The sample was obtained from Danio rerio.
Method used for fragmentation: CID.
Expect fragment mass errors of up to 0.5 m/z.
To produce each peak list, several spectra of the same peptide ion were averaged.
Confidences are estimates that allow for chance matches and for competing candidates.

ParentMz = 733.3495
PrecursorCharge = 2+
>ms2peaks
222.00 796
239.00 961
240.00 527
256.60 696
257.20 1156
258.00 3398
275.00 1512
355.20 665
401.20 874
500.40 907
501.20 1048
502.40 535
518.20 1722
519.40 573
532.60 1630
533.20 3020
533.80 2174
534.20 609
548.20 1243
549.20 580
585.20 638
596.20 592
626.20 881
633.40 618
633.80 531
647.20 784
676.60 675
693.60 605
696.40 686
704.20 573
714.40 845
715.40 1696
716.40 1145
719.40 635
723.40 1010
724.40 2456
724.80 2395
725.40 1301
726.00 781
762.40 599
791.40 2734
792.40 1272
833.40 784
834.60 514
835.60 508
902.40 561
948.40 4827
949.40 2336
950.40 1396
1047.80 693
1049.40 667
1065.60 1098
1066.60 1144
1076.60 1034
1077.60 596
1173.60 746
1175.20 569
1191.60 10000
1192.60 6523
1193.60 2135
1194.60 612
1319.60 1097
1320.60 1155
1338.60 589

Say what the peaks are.
275.00 -> y2 +QK, 518.20 -> y4 +QD, 633.40 -> y5 +D, 762.40 -> y6 +E, 1065.60 -> y8 +FR, 533.20 -> y8^2+, 626.20 -> y10^2+ +AD, 401.20 -> b4, 548.20 -> b5 +F, 704.20 -> b6 +R, 833.40 -> b7 +E, 948.40 -> b8 +D, 1076.60 -> b9 +Q, 1191.60 -> b10 +D, 1319.60 -> b11 +Q, 257.20 -> y2-H2O, 501.20 -> y4-NH3, 1173.60 -> b10-H2O, 258.00 -> a3, 724.40 -> precursor-H2O^2+, 549.20 -> b5 iso1, 834.60 -> b7 iso1, 949.40 -> b8 iso1, 1077.60 -> b9 iso1, 1192.60 -> b10 iso1

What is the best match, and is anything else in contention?
LTADFREDQDQK 99%

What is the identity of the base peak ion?
m/z 1191.60 is due to b10, that is, the first 10 residues (LTADFREDQD), charge 1+.

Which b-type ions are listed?
b4, b5, b6, b7, b8, b9, b10 and b11.

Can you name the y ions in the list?
y2, y4, y5, y6, y8 and y10.